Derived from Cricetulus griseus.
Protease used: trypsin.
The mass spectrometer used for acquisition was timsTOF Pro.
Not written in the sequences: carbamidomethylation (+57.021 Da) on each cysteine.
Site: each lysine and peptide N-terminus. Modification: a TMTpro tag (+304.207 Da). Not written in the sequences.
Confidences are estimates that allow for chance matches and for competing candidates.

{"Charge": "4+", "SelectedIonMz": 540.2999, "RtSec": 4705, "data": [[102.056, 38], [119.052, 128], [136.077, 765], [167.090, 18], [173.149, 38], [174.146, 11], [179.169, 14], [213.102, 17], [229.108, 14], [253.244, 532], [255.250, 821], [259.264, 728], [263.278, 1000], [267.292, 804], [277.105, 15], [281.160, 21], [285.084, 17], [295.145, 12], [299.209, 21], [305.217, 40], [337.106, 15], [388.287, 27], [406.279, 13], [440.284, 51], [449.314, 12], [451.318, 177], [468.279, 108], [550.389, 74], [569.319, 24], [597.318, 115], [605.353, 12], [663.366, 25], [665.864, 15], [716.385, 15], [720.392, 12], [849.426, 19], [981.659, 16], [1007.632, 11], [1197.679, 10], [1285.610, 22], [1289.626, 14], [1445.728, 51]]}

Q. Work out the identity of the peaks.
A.
m/z 102.056: immonium E
m/z 136.077: immonium Y
m/z 440.284: a1
m/z 451.318: y1
m/z 468.279: b1
m/z 550.389: y2
m/z 569.319: a2
m/z 597.318: b2
m/z 605.353: internal GKD
m/z 663.366: internal KDD
m/z 665.864: b6 2+
m/z 1197.679: b5-H2O
m/z 1445.728: b7

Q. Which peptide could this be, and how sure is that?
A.
- YEEGKDDYVK, almost certain

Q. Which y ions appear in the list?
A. y1 and y2.

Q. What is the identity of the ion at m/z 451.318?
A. The ion y1 accounts for m/z 451.318: the last residue (K), charge 1+.